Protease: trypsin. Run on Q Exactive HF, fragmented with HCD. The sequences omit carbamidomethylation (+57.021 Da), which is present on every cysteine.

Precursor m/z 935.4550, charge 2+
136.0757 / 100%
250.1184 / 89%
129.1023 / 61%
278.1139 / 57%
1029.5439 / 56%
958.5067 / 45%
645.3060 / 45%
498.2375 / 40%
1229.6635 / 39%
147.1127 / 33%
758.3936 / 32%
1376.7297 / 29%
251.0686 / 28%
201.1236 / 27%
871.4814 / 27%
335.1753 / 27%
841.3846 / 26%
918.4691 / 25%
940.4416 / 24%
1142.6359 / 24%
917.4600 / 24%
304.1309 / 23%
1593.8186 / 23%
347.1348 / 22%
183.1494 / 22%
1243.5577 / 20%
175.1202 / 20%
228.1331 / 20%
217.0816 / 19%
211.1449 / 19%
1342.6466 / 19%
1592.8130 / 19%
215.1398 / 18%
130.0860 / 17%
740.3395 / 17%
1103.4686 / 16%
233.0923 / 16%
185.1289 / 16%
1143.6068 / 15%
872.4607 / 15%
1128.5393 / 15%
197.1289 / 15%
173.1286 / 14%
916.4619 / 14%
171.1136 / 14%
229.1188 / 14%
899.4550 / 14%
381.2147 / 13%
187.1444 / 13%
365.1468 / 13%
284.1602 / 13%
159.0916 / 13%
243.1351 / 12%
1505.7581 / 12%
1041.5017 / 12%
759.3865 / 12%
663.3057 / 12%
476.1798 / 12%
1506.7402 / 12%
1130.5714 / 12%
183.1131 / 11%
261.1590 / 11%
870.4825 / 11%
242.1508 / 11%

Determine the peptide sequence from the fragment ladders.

The precursor sits at m/z 935.4550 with charge 2+, so the neutral mass is 1868.895 Da.

Start at 19.018 (water plus a proton) and follow the y series from the C-terminus:
y1 147.1127: +128.0949 = K
y3 335.1753: +188.0626 = a gap consistent with G + M, or S + T
y4 498.2375: +163.0622 = Y
y5 645.3060: +147.0685 = F
y6 758.3936: +113.0876 = L/I
y7 871.4814: +113.0878 = L/I
y8 958.5067: +87.0253 = S
y9 1029.5439: +71.0372 = A
y10 1142.6359: +113.0920 = L/I
y11 1229.6635: +87.0276 = S
y12 1376.7297: +147.0662 = F
y13 1505.7581: +129.0284 = E
Last y ion to MH+: 364.14 = a gap, not read here

From the N-terminus, the b series, with one proton (1.007) as its origin:
b2 278.1139: +277.1066 = a gap consistent with N + Y
b3 365.1468: +87.0329 = S
b 841.3846: +476.2378 = a gap, not read here

These singly charged ions give only part of the sequence: [277.1066 Da]SEFSLASLLFY[188.0626 Da]K. Mass does not tell L from I, so L stands for either.

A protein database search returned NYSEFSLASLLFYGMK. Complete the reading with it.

NY accounts for the 277.1066 gap (calc. 277.106).
GM accounts for the 188.0626 gap (calc. 188.062).
Whole peptide: calculated 1868.902 Da, measured 1868.895.

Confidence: 0.99
Annotated peaks:
ion	m/z
y1-H2O	129.1023
y1-NH3	130.0860
imm. Y	136.0757
y1	147.1127
SL-CO internal	173.1286
SL-H2O internal	183.1131
LA internal	185.1289
SL internal	201.1236
SE internal	217.0816
a2	250.1184
LF internal	261.1590
b2	278.1139
y3	335.1753
b3-H2O	347.1348
b3	365.1468
b4-H2O	476.1798
y4	498.2375
y5	645.3060
y6	758.3936
b7	841.3846
y7	871.4814
y8	958.5067
y9	1029.5439
y10	1142.6359
y11	1229.6635
y12	1376.7297
y13	1505.7581
y14	1592.8130
y14 isotope	1593.8186